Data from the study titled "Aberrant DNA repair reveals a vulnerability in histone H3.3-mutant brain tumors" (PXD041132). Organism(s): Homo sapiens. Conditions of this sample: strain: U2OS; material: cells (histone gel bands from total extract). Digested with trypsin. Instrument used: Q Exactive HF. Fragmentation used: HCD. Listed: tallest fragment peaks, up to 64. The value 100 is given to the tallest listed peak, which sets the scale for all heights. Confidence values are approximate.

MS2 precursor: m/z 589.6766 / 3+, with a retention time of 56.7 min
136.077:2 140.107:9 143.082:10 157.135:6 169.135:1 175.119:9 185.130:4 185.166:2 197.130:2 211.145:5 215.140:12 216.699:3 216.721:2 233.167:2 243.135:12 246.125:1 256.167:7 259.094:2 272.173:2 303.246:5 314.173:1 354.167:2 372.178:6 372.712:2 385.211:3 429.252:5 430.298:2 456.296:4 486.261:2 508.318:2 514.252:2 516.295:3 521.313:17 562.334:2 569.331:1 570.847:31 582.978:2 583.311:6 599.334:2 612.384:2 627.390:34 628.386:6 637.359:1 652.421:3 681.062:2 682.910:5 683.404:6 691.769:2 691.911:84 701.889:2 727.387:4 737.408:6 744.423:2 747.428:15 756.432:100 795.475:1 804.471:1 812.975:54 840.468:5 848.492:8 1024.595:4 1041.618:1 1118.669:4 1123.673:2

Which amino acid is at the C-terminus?
Arginine [R].

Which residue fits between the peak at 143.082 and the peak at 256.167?
Between the peaks lies a gap of 113.085, matching leucine or isoleucine (L/I), for which the residue mass is 113.084.

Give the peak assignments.
175.119 (y1), 372.712 (y6^2+), 429.252 (y7^2+), 1041.618 (y8), 521.313 (y8^2+), 570.847 (y9^2+), 627.390 (y10^2+), 691.911 (y11^2+), 756.432 (y12^2+), 812.975 (y13^2+), 848.492 (y14^2+), 143.082 (b2), 256.167 (b3), 385.211 (b4), 514.252 (b5), 747.428 (b13^2+), 727.387 (y6-17), 840.468 (y7-17), 1024.595 (y8-17), 562.334 (y9-17^2+), 682.910 (y11-18^2+), 683.404 (y11-17^2+), 486.261 (a5), 157.135 (internal AL-28), 185.130 (internal AL), 215.140 (internal LE-28), 243.135 (internal LE), 259.094 (internal EE), 314.173 (internal ALE), 354.167 (internal LEE-18), 372.178 (internal LEE)

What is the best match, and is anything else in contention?
1. AALEELVK(prop)LQGERVR (0.90)